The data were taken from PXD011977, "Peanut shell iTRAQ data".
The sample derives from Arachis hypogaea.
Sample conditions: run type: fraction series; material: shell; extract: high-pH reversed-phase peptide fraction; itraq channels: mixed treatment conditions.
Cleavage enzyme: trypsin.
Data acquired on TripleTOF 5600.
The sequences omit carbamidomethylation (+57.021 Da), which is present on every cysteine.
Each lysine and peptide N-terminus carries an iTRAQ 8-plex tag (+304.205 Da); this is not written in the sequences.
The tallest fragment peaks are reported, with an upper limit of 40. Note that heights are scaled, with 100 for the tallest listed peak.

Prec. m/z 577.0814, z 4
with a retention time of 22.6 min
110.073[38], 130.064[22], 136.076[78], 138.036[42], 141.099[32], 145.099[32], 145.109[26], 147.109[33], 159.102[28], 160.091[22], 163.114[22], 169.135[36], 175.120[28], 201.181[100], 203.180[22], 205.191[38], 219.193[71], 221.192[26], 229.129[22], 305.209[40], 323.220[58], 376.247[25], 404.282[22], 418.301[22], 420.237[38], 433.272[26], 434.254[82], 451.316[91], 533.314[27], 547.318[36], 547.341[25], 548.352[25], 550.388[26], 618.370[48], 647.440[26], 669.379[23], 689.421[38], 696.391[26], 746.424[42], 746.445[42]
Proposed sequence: ELAAGIGTPVGTAESPVK (very likely, 90%)
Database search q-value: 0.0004
Peak assignments:
434.254 → b1
451.316 → y1
547.341 → b2
550.388 → y2
618.370 → b3
647.440 → y3
689.421 → b4
746.445 → b5